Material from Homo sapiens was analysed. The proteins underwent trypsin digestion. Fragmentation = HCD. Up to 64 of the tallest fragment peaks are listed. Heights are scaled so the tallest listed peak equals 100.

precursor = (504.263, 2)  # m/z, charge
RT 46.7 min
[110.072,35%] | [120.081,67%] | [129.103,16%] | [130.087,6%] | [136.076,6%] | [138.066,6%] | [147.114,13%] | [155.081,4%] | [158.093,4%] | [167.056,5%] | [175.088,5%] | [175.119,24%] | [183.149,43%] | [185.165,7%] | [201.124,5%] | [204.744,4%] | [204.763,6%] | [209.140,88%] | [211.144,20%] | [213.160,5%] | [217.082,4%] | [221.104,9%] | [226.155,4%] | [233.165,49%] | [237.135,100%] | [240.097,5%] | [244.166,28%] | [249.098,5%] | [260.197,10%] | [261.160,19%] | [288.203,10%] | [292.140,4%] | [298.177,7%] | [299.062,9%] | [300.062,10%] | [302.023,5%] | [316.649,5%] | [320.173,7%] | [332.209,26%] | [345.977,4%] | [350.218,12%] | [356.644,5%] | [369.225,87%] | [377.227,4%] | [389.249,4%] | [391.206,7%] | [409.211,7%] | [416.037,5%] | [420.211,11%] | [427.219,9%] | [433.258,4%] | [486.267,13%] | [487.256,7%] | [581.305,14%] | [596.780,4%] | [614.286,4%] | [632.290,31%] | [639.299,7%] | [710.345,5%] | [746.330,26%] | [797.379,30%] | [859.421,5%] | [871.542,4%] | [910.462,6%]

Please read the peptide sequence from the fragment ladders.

Precursor (2+) at m/z 504.263: neutral mass 1006.511 Da.

y ladder, read from the C-terminal end, beginning with water plus a proton (19.018):
y1 175.119: +156.101 = R
y3 369.225: +194.106 = a mass that would fit P + P
y5 581.305: +212.080 = a gap that could be D + P
y6 710.345: +129.040 = E
y7 797.379: +87.034 = S
y8 910.462: +113.083 = L/I
Whole peptide (MH+) minus the last y ion: 97.06 = P

From a start of one proton (1.007), the b ions read from the N-terminal end:
b2 211.144: +210.137 = a gap that could be L/I + P
b3 298.177: +87.033 = S
b4 427.219: +129.042 = E
b6 639.299: +212.080 = a gap that could be D + P
Last b ion to MH+ minus water: 350.21 = a stretch that the mass alone does not identify

That gives PLSE<212.080><194.106>R; these steps do not settle the rest. I and L are not distinguished.

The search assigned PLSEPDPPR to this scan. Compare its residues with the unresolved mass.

PD weighs 212.080, for the gap of 212.080.
PP weighs 194.106, for the gap of 194.106.
Whole peptide: calculated 1006.508 Da, measured 1006.511.

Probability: 99%
Fragment assignments:
158.093 → y1-NH3
175.119 → y1
183.149 → a2
211.144 → b2
298.177 → b3
369.225 → y3
409.211 → b4-H2O
427.219 → b4
581.305 → y5
639.299 → b6
710.345 → y6
797.379 → y7
910.462 → y8